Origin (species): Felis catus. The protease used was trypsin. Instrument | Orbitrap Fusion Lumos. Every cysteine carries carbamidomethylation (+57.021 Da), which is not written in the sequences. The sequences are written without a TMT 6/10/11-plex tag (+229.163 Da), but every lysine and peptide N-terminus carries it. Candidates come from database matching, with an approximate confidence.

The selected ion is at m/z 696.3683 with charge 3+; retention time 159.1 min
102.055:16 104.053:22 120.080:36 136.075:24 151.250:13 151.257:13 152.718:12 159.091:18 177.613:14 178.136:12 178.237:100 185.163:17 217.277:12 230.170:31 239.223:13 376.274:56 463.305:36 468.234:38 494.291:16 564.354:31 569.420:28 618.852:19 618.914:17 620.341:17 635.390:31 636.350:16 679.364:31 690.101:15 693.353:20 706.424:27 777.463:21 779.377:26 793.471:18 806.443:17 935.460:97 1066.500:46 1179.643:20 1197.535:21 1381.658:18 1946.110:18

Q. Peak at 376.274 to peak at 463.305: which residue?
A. Taking the difference yields 87.031, in agreement with serine (S), residue mass 87.032.

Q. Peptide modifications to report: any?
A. No, none to report.

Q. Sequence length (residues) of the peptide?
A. 16 residues in total.

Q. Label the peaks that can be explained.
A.
| m/z | ion |
|---|---|
| 376.274 | y1 |
| 463.305 | y2 |
| 564.354 | y3 |
| 635.390 | y4 |
| 706.424 | y5 |
| 777.463 | y6 |
| 779.377 | b5 |
| 935.460 | b7 |
| 1066.500 | b8 |
| 1197.535 | b9 |
| 1381.658 | b11 |
| 102.055 | immonium E |
| 104.053 | immonium M |
| 120.080 | immonium F |
| 230.170 | intact tag |

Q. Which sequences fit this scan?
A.
1) EASDFVGMMLAAATSK: confident, 99%

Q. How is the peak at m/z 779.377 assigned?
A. Peak m/z 779.377 -> b5: the first 5 residues (EASDF), charge 1+.

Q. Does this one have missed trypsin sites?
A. Missed sites: 0.

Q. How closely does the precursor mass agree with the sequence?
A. Theoretical m/z = 696.3688, thus error = -0.7 ppm.